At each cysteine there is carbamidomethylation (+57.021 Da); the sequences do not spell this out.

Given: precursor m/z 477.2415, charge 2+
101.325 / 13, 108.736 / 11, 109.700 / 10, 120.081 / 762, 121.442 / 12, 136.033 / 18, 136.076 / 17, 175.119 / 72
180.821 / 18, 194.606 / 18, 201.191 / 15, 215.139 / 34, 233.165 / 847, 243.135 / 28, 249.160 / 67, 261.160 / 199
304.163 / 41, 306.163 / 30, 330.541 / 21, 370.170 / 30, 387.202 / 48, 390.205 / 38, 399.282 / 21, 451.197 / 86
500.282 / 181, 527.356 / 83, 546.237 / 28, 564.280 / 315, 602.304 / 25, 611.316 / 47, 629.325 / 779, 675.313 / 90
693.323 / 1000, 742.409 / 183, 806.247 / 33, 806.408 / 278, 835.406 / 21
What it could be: {"FLELM[Oxidation]ER": "99%"}
Error: -0.4 ppm | Intensity explained: 90% | Protein's organism: Ferrimicrobium acidiphilum | Neutral mass: 952.468 Da
Annotation:
101.325 / 13 ?, 108.736 / 11 ?, 109.700 / 10 ?, 120.081 / 762 F immonium, 121.442 / 12 ?, 136.033 / 18 ?, 136.076 / 17 ?, 175.119 / 72 y1
180.821 / 18 ?, 194.606 / 18 ?, 201.191 / 15 ?, 215.139 / 34 int(LE-CO), 233.165 / 847 a2, 243.135 / 28 int(LE), 249.160 / 67 ?, 261.160 / 199 b2
304.163 / 41 y2, 306.163 / 30 ?, 330.541 / 21 ?, 370.170 / 30 ?, 387.202 / 48 y3-CH4SO, 390.205 / 38 b3, 399.282 / 21 ?, 451.197 / 86 y3
500.282 / 181 y4-CH4SO, 527.356 / 83 ?, 546.237 / 28 ?, 564.280 / 315 y4, 602.304 / 25 ?, 611.316 / 47 ?, 629.325 / 779 y5-CH4SO, 675.313 / 90 y5-H2O
693.323 / 1000 y5, 742.409 / 183 y6-CH4SO, 806.247 / 33 ?, 806.408 / 278 y6, 835.406 / 21 ?

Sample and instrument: Biological source: Ferrimicrobium acidiphilum DSM 19497. Conditions of this sample: strain: DSM 19497; material: cells. The peptides result from digestion with trypsin. Measured on Orbitrap Fusion (HCD).